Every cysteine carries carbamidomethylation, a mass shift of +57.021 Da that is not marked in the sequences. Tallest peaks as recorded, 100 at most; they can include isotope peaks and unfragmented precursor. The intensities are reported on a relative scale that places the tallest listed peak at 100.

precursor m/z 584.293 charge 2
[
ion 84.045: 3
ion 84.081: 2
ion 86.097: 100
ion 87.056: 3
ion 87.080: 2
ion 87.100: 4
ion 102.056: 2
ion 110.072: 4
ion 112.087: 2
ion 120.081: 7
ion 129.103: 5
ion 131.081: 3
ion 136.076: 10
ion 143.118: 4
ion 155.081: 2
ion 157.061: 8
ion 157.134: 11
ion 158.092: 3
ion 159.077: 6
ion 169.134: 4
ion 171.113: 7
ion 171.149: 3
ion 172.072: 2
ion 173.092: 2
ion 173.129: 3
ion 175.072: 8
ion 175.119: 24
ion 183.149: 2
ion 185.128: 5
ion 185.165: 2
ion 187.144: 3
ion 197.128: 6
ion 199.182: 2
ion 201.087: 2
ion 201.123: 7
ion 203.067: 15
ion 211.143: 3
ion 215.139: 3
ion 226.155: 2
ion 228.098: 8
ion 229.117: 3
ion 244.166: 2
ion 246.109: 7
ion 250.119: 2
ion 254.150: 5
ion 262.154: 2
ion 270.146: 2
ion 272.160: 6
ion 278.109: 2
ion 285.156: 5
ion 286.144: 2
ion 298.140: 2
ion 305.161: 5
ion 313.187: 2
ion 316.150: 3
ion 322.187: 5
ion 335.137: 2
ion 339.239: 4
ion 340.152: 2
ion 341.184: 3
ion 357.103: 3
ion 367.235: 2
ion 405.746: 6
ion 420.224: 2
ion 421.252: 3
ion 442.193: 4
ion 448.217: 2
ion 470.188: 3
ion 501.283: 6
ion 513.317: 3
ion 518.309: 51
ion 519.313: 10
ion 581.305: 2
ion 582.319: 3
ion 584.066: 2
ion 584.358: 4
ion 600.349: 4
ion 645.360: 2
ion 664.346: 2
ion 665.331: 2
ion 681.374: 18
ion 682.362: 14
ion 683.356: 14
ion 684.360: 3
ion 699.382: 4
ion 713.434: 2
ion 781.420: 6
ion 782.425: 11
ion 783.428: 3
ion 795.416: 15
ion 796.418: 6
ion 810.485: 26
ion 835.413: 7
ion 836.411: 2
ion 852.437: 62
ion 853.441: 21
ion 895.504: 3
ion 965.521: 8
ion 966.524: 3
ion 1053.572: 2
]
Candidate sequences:
#1 SDIGNYPVFR (99%)
Cleavages seen: 8 of 9; Taxon: Frankia alni; Order not fixed by the main ion series: S1-D2
Peak labels: immonium L/I (86.097), immonium N (87.056), immonium L/I+i (87.100), immonium R-NH3 (112.087), immonium F (120.081), immonium Y (136.076), int. IG-CO (143.118), y1-NH3 (158.092), int. PV-CO (169.134), int. IG (171.113), int. GN (172.072), a2 (175.072), y1 (175.119), int. PV (197.128), int. DI-CO (201.123), b2 (203.067), int. DI (229.117), int. IGN (285.156), b3-H2O (298.140), y2-NH3 (305.161), b3 (316.150), y2 (322.187), int. GNY (335.137), y3 (421.252), int. IGNY (448.217), b5-NH3 (470.188), y4-NH3 (501.283), y4 (518.309), y4+i (519.313), y5-NH3 (664.346), y5 (681.374), y6 (795.416), y6+i (796.418), y7-NH3 (835.413), y7-NH3+i (836.411), y7 (852.437), y7+i (853.441), y8 (965.521), y8+i (966.524)

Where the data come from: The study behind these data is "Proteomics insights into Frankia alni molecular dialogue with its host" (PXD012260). Taxon: Frankia alni ACN14a. Sample conditions: strain: ACN14a. Protein cleavage by trypsin. The instrument in this experiment was Q Exactive.